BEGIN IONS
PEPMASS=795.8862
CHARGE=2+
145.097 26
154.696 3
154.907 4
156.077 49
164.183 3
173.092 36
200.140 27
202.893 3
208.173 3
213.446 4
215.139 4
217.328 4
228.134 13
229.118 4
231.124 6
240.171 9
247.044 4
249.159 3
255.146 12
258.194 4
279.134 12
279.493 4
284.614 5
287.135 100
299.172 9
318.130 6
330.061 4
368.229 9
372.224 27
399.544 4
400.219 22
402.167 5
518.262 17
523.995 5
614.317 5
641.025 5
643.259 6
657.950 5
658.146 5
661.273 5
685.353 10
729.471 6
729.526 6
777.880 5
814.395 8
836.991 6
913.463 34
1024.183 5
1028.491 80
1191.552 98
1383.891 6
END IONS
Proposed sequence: TANLYDVETSELVH (99%)
Error: +0.3 ppm; Share of listed intensity explained: 76%; Taxon: Mus musculus
Fragment ions: 145.097 a2+, 156.077 y1+, 173.092 b2+, 200.140 internal NL-CO, 228.134 internal NL, 229.118 internal VE, 255.146 y2+, 287.135 b3+, 299.172 internal ANL, 318.130 internal ETS, 368.229 y3+, 372.224 a4+, 400.219 b4+, 685.353 y6+, 814.395 y7+, 913.463 y8+, 1028.491 y9+, 1191.552 y10+

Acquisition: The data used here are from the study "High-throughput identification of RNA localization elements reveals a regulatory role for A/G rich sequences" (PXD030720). Sample from Mus musculus. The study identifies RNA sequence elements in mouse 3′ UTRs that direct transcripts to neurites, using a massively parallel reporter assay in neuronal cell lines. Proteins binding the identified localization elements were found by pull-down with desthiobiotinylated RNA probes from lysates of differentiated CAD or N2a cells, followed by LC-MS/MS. Sample details: material: RNA pull-down eluate from differentiated neuronal cell lysate; extract: desthiobiotinylated RNA affinity purification. Digested with trypsin. Instrument: Q Exactive HF. Multiply charged fragments may be listed at their singly charged m/z, since the data were charge-deconvoluted.